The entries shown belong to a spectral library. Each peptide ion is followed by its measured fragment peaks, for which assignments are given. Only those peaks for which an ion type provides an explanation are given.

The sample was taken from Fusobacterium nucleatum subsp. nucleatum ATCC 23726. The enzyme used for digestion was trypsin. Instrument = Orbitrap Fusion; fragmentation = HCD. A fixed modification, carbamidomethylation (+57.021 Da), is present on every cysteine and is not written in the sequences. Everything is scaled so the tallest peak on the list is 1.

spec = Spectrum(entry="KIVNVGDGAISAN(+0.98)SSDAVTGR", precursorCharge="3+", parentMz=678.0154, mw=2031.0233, MZ=[159.077,175.072,175.119,201.124,214.119,232.141,258.145,274.104,333.189,341.255,387.188,419.230,432.257,503.295,554.367,618.321,705.354,783.438,792.386,826.478,837.452,854.474,889.403,907.414,967.558,978.451,1036.580,1047.472,1065.483], rel_int=[0.16,0.09,0.16,0.14,0.09,0.13,0.09,0.15,0.29,0.10,0.23,0.23,0.25,0.87,0.16,0.41,0.60,0.26,0.74,0.13,0.11,1.00,0.17,0.81,0.21,0.40,0.08,0.20,0.61], annotation=["int(SA)","int(SS)","y1","int(IS)","int(VN)","y2","int(VTG)","int(SAN(+0.98))","y3","b3","int(ISAN(+0.98))","b9-NH3++","y4","y5","b5","y6","y7","b8","y8","a9","b9-NH3","b9","y9-H2O","y9","b10","y10","b11-H2O","y11-H2O","y11"])
Estimated confidence: 99%